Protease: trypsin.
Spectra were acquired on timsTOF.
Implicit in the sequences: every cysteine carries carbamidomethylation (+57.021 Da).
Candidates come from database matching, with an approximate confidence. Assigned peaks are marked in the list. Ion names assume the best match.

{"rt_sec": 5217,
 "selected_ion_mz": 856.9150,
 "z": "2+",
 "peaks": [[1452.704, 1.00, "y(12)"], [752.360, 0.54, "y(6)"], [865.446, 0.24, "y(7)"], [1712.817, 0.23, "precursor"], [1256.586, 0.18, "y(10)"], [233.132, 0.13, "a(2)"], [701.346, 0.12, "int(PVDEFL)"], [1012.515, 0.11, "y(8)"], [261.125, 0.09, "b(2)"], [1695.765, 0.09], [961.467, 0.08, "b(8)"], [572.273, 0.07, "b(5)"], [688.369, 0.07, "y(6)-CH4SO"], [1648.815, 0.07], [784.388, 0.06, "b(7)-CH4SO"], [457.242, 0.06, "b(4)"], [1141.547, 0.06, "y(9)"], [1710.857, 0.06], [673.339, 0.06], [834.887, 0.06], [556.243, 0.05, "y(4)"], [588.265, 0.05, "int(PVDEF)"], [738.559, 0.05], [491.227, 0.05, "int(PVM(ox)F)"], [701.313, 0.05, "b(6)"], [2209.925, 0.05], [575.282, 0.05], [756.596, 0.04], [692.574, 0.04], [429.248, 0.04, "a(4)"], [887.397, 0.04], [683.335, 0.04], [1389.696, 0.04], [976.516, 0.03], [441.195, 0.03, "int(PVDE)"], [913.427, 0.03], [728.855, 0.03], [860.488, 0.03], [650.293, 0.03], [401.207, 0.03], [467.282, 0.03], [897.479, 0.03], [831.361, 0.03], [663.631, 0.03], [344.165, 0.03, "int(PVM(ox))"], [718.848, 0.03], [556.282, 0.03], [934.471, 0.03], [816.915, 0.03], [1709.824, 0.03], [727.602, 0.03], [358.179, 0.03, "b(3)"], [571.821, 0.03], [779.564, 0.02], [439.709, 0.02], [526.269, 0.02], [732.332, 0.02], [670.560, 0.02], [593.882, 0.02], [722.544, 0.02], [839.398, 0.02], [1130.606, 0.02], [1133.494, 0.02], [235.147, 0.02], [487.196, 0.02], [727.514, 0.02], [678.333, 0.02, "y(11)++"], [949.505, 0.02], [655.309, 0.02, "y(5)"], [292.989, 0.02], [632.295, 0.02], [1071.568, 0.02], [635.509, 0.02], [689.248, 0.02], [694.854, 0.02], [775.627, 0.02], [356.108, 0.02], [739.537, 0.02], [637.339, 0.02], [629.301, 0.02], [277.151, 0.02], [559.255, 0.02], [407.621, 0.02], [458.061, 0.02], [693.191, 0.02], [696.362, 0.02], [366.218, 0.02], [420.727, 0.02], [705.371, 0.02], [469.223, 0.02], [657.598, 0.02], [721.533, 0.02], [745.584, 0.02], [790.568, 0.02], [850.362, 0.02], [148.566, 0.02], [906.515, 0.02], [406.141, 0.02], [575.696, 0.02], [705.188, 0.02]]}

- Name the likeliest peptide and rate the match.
  M(ox)LPVDEFLPVM(ox)FDK 99%

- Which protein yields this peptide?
  Procollagen galactosyltransferase 1 (COLGALT1, A5PK45), residues 519 to 532.